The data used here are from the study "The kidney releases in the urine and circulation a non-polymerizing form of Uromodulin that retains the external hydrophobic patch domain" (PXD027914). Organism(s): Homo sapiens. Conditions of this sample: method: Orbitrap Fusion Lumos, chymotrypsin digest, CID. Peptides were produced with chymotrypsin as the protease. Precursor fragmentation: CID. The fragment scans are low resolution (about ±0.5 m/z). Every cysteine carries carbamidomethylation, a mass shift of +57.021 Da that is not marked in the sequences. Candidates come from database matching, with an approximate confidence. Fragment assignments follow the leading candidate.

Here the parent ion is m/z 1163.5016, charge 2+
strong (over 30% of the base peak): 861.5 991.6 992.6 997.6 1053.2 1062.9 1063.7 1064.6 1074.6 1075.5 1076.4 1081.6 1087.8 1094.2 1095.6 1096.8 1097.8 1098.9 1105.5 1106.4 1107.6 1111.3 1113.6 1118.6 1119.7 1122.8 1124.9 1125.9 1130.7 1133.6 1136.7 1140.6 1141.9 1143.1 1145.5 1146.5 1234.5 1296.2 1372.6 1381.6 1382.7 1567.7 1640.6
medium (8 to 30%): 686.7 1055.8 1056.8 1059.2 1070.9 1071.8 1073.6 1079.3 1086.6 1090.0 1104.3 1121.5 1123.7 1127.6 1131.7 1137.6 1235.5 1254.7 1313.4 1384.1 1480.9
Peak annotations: 861.5 y7 | 997.6 y17(2+) | 1062.9 y18(2+) | 1105.5 y9 | 1106.4 y9+i | 1234.5 y10 | 1235.5 y10+i | 1381.6 y11 | 1382.7 y11+i | 1480.9 y12 | 1567.7 y13
Top candidate: SNMPVETSVFEEDGWVTDHF
Confidence: very likely, 90%
Chemical formula: C103H144N24O36S
Monoisotopic mass: 2324.9896 Da
Error: -0.4 ppm
Intensity explained: 22%
Cleavages seen: 8 of 19
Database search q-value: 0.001
Protein: Thyrotropin-releasing hormone-degrading ectoenzyme (TRHDE, Q9UKU6)
Position in protein: 347-366
Protein's organism: Homo sapiens